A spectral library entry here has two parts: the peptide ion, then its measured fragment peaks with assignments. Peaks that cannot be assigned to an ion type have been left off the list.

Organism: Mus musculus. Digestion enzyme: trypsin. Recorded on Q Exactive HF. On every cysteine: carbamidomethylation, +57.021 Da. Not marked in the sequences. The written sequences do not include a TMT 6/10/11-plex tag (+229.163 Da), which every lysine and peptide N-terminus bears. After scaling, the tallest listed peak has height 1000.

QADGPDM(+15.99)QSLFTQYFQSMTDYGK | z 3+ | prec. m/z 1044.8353
101.072; 178 = immonium Q
120.081; 650 = immonium F
136.076; 195 = immonium Y
198.088; 149 = int(QS-H2O)
201.124; 64 = int(SL)
213.087; 72 = int(PD)
216.099; 98 = int(QS)
230.114; 189 = int(TQ)
230.171; 1000 = intact tag
231.114; 93 = int(FT-H2O)
244.093; 86 = int(ADG)
249.124; 71 = int(FT)
276.135; 100 = int(FQ)
330.234; 60 = a1
358.229; 217 = b1
376.276; 598 = y1
377.183; 64 = int(FTQ)
393.177; 62 = int(TQY)
429.268; 152 = b2
433.298; 487 = y2
544.294; 733 = b3
596.362; 627 = y3
601.316; 296 = b4
711.389; 281 = y4
795.385; 74 = b6-H2O
812.439; 282 = y5
813.391; 552 = b6
896.427; 88 = b7-CH4SO
943.480; 150 = y6
960.431; 176 = b7
1024.490; 74 = b8-CH4SO
1030.504; 270 = y7
1088.494; 91 = b8
1111.524; 85 = b9-CH4SO
1141.548; 81 = y8-NH3
1157.511; 96 = b9-H2O
1175.520; 107 = b9
1288.611; 107 = b10
1305.637; 96 = y9
Estimated confidence: 99%

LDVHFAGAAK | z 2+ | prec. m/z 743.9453
110.072; 151 = immonium H
120.081; 12 = immonium F
230.171; 868 = intact tag
237.135; 38 = int(VH)
257.140; 42 = int(HF-CO)
285.136; 43 = int(HF)
315.260; 113 = a1
343.255; 120 = b1
352.162; 58 = int(DVH)
376.276; 252 = y1
384.204; 31 = int(VHF)
430.287; 35 = a2
447.314; 145 = y2
458.282; 1000 = b2
499.231; 13 = int(DVHF)
518.351; 66 = y3
529.356; 108 = a3
557.351; 283 = b3
575.373; 218 = y4
646.410; 247 = y5
666.415; 148 = a4
694.411; 264 = b4
793.478; 237 = y6
813.482; 63 = a5
841.479; 99 = b5
912.516; 64 = b6
930.538; 108 = y7
951.522; 27 = b7-H2O
969.539; 59 = b7
1012.581; 12 = y8-NH3
1029.611; 62 = y8
1040.575; 44 = b8
1144.630; 11 = y9
Estimated confidence: 99%

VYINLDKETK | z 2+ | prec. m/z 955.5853
136.076; 19 = immonium Y
230.171; 1000 = intact tag
301.244; 250 = a1
329.239; 364 = b1
376.276; 131 = y1
459.314; 14 = y2-H2O
464.308; 61 = a2
477.324; 123 = y2
487.309; 27 = int(KE)
492.303; 311 = b2
577.392; 48 = a3
588.356; 19 = y3-H2O
605.388; 97 = b3
606.364; 55 = y3
653.395; 22 = y7++
719.431; 114 = b4
791.477; 14 = y9++
804.525; 14 = a5
832.516; 31 = b5
947.545; 102 = b6
963.626; 162 = y4
1061.622; 13 = y5-NH3
1078.655; 48 = y5
1191.741; 28 = y6
1305.783; 64 = y7
1418.862; 23 = y8
1419.873; 30 = y8 isotope
1433.839; 20 = b8
1434.841; 29 = b8 isotope
1581.927; 32 = y9
1582.927; 52 = y9 isotope
Estimated confidence: 99%

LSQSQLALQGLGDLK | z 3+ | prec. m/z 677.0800
101.072; 100 = immonium Q
230.171; 1000 = intact tag
299.172; 46 = int(LQG)
313.187; 209 = int(QLA)
315.260; 72 = a1
343.255; 150 = b1
376.276; 588 = y1
430.286; 74 = b2
489.360; 388 = y2
558.346; 203 = b3
604.389; 87 = y3
627.366; 82 = b4-H2O
645.377; 116 = b4
661.410; 327 = y4
745.443; 105 = a5
755.432; 92 = b5-H2O
773.437; 613 = b5
831.515; 192 = y6
858.530; 54 = a6
886.523; 241 = b6
942.540; 56 = y7-NH3
957.560; 270 = b7
1070.646; 47 = b8
Estimated confidence: 90%

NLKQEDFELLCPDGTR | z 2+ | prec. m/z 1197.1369
101.072; 22 = immonium Q
112.087; 45 = immonium R-NH3
120.081; 40 = immonium F
133.043; 26 = immonium C(cam)
158.093; 117 = y1-NH3
159.077; 33 = int(GT)
175.119; 329 = y1
213.087; 31 = int(PD)
230.171; 634 = intact tag
259.141; 26 = y2-NH3
270.109; 34 = int(PDG)
276.168; 21 = y2
277.119; 19 = int(FE)
315.178; 33 = y3-H2O
316.162; 57 = y3-NH3
316.218; 71 = a1
333.188; 1000 = y3
344.214; 259 = b1
371.156; 30 = int(PDGT)
373.116; 32 = int(CPD)
429.303; 90 = a2
431.189; 36 = y4-NH3
457.298; 95 = b2
528.243; 99 = y5-NH3
545.269; 131 = y5
688.273; 45 = y6-NH3
705.300; 67 = y6
723.393; 21 = b8-NH3++
731.903; 239 = b8++
786.562; 58 = a3
788.444; 76 = b9++
814.558; 141 = b3
818.384; 41 = y7
844.988; 28 = b10++
845.488; 33 = b10++ isotope
931.468; 96 = y8
942.617; 67 = b4
1043.667; 20 = a5
1060.518; 18 = y9
1071.660; 51 = b5
1186.686; 170 = b6
1207.581; 185 = y10
1322.607; 31 = y11
1333.758; 17 = b7
1334.756; 26 = b7 isotope
1434.806; 25 = a8
1451.647; 22 = y12
1462.797; 79 = b8
1575.885; 33 = b9
1576.885; 35 = b9 isotope
1579.715; 17 = y13
1688.965; 18 = b10
Estimated confidence: 99%

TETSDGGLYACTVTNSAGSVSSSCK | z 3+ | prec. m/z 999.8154
133.043; 89 = immonium C(cam)
136.076; 804 = immonium Y
159.077; 18 = int(SA)
173.129; 51 = int(TV-CO)
183.113; 17 = int(TV-H2O)
187.108; 19 = int(SV)
198.088; 27 = int(TN-H2O)
201.124; 59 = int(TV)
202.083; 54 = int(NS)
207.113; 47 = int(YA-CO)
216.098; 56 = int(TN)
230.170; 330 = intact tag
232.075; 27 = int(AC)
234.091; 29 = int(CT-CO)
235.108; 56 = int(YA)
244.075; 63 = int(CT-H2O)
262.086; 35 = int(CT)
284.161; 22 = int(TVT-H2O)
285.120; 75 = int(TNS-H2O)
302.171; 26 = int(TVT)
303.130; 59 = int(TNS)
315.112; 41 = int(ACT-H2O)
331.218; 45 = b1
333.123; 20 = int(ACT)
343.143; 43 = int(CTV-H2O)
361.153; 17 = int(CTV)
376.276; 206 = y1
432.266; 20 = a2
460.261; 102 = b2
536.307; 189 = y2
561.309; 79 = b3
623.339; 221 = y3
630.331; 19 = b4-H2O
648.342; 47 = b4
710.372; 274 = y4
745.356; 26 = b5-H2O
763.368; 310 = b5
779.393; 35 = y5-H2O
797.404; 591 = y5
820.390; 77 = b6
849.418; 33 = a7
859.401; 39 = b7-H2O
877.412; 758 = b7
896.473; 159 = y6
962.501; 196 = a8
972.485; 48 = b8-H2O
983.505; 111 = y7
990.496; 1000 = b8
1022.517; 28 = y8-H2O
1040.526; 297 = y8
1111.564; 124 = y9
1125.564; 66 = a9
1153.559; 323 = b9
1180.588; 20 = y10-H2O
1196.607; 17 = a10
1198.596; 80 = y10
1224.596; 211 = b10
1312.638; 53 = y11
1356.630; 24 = a11
1384.627; 50 = b11
1395.676; 18 = y12-H2O
1396.668; 28 = y12-NH3
1413.687; 55 = y12
1467.665; 33 = b12-H2O
1485.673; 26 = b12
Estimated confidence: 99%